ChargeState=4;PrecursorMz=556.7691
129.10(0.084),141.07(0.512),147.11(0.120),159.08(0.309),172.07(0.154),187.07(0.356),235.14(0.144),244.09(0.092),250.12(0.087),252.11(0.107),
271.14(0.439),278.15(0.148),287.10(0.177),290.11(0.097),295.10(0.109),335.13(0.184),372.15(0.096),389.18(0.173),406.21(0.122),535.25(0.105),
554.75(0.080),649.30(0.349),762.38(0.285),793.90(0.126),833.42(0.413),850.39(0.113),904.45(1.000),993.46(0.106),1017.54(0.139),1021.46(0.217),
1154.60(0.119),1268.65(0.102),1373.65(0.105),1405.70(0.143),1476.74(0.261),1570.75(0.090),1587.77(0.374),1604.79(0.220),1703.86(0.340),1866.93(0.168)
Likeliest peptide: ADGNYVQAHNHIAALNEQMK
Posterior probability: 99%
Mods: none | Calculated monoisotopic mass: 2223.0491 Da | Intensity explained: 74% | Cleavages seen: 17 of 19 | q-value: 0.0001 | Taxon: Staphylococcus aureus
Annotated peaks:
mz,ion
147.11,y1
278.15,y2
406.21,y3
535.25,y4
649.30,y5
762.38,y6
833.42,y7
904.45,y8
1017.54,y9
1154.60,y10
1405.70,y12
1476.74,y13
1604.79,y14
1703.86,y15
1866.93,y16
187.07,b2
244.09,b3
129.10,y1-H2O
389.18,y3-NH3
1587.77,y14-NH3
793.90,y14-H2O^2
159.08,a2
172.07,internal GN
252.11,internal HN
287.10,internal DGN
335.13,internal GNY
372.15,internal NEQ

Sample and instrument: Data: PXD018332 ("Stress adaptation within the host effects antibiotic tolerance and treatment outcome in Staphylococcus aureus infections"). Sample species: Staphylococcus aureus. Insoluble protein fraction digested with trypsin by microwave-assisted digestion (60°C, 30 min), dried, dissolved in 0.1% formic acid; nanoAcquity UPLC coupled to Q Exactive, HCD fragmentation. Conditions of this sample: extract: insoluble protein fraction, trypsin digest. The proteins had been digested by trypsin. The instrument in this experiment was Q Exactive.